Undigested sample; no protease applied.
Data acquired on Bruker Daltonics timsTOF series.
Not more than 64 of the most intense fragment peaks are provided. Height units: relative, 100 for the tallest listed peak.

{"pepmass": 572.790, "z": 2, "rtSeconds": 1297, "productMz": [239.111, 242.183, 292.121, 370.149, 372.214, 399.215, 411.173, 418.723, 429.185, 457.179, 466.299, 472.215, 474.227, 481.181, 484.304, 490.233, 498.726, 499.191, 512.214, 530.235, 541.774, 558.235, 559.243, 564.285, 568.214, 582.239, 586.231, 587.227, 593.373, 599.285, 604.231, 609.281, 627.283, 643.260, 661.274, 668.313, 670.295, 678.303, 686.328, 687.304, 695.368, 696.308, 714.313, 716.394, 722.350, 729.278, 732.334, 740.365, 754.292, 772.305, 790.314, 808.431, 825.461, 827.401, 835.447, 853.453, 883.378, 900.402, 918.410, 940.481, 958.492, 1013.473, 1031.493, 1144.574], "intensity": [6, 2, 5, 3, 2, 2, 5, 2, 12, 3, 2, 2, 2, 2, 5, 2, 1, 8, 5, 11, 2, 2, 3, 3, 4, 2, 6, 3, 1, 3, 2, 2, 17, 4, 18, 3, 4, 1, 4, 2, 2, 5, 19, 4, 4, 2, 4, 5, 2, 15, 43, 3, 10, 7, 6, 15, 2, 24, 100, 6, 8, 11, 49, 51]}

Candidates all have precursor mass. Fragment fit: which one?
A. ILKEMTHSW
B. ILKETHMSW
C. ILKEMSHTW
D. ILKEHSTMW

Choice A, ILKEMTHSW. Matching the b and y ions to the spectrum gives 11 for A, 8 for B, 7 for C and 6 for D.

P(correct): 99%
Fragment assignments: 292.121 (y2), 429.185 (y3), 530.235 (y4), 661.274 (y5), 790.314 (y6), 918.410 (y7), 1031.493 (y8), 484.304 (b4), 716.394 (b6), 853.453 (b7), 940.481 (b8), 411.173 (y3-H2O), 512.214 (y4-H2O), 643.260 (y5-H2O), 772.305 (y6-H2O), 900.402 (y7-H2O), 1013.473 (y8-H2O), 466.299 (b4-H2O), 835.447 (b7-H2O), 418.723 (b7-NH3^2), 825.461 (a7), 564.285 (precursor-NH3^2), 1144.574 (precursor), 239.111 (internal TH), 242.183 (internal LK), 370.149 (internal MTH), 457.179 (internal MTHS), 490.233 (internal KEMT), 499.191 (internal EMTH)